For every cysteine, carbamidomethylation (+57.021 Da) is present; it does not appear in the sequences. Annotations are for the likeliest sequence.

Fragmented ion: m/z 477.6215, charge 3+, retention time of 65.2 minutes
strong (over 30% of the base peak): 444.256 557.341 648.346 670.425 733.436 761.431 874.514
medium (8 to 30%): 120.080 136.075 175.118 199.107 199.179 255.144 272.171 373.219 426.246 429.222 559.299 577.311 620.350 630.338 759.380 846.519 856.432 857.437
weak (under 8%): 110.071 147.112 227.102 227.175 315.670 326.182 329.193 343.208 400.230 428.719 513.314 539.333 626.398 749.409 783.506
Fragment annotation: 120.080 (b2-NH3++); 136.075 (immonium Y); 175.118 (y1+); 199.107 (internal-TP); 199.179 (internal-LL-CO); 227.175 (internal-LL); 255.144 (y2-NH3+); 272.171 (y2+); 315.670 (b6-H2O++); 373.219 (y3+); 426.246 (y4-H2O+); 444.256 (y4+); 539.333 (y5-H2O+); 557.341 (y5+); 559.299 (b5-H2O+); 577.311 (b5+); 620.350 (a6+); 630.338 (b6-H2O+); 648.346 (b6+); 670.425 (y6+); 733.436 (a7+); 761.431 (b7+); 783.506 (y7+); 846.519 (a8+); 874.514 (b8+)
Candidates, best first:
1. RVAYSALLLATPR (confident, 99%)
PTMs: none; Calculated monoisotopic mass: 1429.8405 Da; Share of listed intensity explained: 87%; Backbone bonds with an ion: 8 of 12; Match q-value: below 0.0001; Protein: Elongation factor 2 family protein (TGME49_286080, S8GGS4); Taxon: Toxoplasma gondii

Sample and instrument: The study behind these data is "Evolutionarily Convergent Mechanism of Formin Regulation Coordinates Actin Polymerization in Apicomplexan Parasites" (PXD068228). Source species: Toxoplasma gondii ME49. Experimental condition: strain: ME49; extract: in-gel tryptic digest. Proteins were proteolysed with trypsin. Instrument of acquisition: Orbitrap Eclipse.